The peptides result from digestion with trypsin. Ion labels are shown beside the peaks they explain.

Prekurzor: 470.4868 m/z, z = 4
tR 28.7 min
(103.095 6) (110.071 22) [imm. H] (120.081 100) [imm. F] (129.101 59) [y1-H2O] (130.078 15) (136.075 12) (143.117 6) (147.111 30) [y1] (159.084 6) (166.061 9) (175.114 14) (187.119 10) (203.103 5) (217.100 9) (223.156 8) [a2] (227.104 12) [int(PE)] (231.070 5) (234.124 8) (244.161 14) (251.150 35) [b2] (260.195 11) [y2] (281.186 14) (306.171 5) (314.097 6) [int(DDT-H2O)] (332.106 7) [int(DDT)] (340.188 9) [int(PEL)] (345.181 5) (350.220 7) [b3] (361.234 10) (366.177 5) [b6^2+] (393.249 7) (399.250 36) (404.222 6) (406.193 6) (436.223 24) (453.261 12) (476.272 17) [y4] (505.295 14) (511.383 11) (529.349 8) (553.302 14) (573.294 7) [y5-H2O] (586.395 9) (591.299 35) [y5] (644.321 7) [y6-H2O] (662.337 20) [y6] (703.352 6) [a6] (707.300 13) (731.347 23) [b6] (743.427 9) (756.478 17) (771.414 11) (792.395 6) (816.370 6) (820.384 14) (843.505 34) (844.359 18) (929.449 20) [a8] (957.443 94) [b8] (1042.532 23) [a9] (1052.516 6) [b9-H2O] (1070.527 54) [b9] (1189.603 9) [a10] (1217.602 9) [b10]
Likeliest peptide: LHVEDHPELFADDTIK (99%)
Modifications: none | Molecular formula: C84H127N21O28 | Theoretical neutral mass: 1877.9159 Da | Precursor error: +1.1 ppm | Backbone bonds with an ion: 10 of 15 | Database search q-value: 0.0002 | Neutral mass: 1877.918 Da | Order not fixed by the main ion series: L1-H2, E4-H6, P7-E8, D13-T14